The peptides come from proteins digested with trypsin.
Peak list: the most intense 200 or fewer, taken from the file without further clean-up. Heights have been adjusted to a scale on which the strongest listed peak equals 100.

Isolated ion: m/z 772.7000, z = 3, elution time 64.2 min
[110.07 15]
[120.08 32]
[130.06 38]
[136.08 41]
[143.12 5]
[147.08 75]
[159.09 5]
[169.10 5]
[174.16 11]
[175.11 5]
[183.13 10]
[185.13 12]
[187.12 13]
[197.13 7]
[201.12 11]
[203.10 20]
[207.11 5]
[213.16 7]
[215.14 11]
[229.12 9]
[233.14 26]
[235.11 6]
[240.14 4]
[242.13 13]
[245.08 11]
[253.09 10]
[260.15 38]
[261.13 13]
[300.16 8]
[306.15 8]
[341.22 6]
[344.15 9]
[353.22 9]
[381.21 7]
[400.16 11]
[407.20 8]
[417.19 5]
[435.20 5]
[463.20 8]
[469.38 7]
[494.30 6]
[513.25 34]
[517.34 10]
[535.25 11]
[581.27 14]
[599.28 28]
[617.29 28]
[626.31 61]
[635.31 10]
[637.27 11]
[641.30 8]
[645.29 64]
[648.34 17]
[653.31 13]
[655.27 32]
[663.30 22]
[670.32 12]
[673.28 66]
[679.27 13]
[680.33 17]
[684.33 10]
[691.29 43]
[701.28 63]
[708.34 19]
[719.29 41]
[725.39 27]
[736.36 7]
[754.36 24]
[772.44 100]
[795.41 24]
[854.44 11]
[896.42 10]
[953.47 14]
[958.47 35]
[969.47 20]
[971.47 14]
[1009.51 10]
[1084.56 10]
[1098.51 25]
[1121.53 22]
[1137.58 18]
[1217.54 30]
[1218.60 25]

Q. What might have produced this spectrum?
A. HDFIIVEDEPYYFLQMEK [0.99]

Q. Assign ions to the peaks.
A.
ion	m/z
immonium H	110.07
immonium F	120.08
immonium Y	136.08
b2	253.09
internal VED	344.15
b3	400.16
y3	407.20
b4	513.25
y4	535.25
y5	648.34
b6	725.39
y6	795.41
b7	854.44
y7	958.47
b8	969.47
b9	1098.51
y8	1121.53
y9	1218.60

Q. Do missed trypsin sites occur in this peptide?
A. None were missed.

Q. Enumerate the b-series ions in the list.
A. b2, b3, b4, b6, b7, b8 and b9.